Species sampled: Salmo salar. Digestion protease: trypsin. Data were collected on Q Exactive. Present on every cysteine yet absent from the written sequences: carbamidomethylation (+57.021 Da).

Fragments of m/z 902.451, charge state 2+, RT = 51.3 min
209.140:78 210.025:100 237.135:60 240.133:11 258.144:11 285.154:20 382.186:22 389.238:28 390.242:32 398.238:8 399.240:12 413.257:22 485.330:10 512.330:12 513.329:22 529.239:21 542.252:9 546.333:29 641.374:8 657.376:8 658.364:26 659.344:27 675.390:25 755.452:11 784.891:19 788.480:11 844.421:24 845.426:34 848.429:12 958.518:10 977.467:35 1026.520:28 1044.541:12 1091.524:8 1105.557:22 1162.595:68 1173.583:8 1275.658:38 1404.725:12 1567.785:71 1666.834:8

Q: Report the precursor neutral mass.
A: The m/z less the proton mass (1.00728), all multiplied by 2, is 1802.887 Da.

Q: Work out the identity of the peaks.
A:
mz,ion
209.140,a2+
237.135,b2+
240.133,int. KE-H2O
258.144,int. KE
382.186,b3-H2O+
529.239,b4+
848.429,y7+
977.467,y8+
1105.557,y9+
1162.595,y10+
1275.658,y11+
1404.725,y12+
1567.785,y13+
1666.834,y14+

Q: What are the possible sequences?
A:
#1 HVYEIGKEVTLACER: fairly high

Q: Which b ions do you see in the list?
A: b2 and b4.

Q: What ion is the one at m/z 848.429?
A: m/z 848.429 represents y7+, namely the last 7 residues (VTLACER), charge 1+.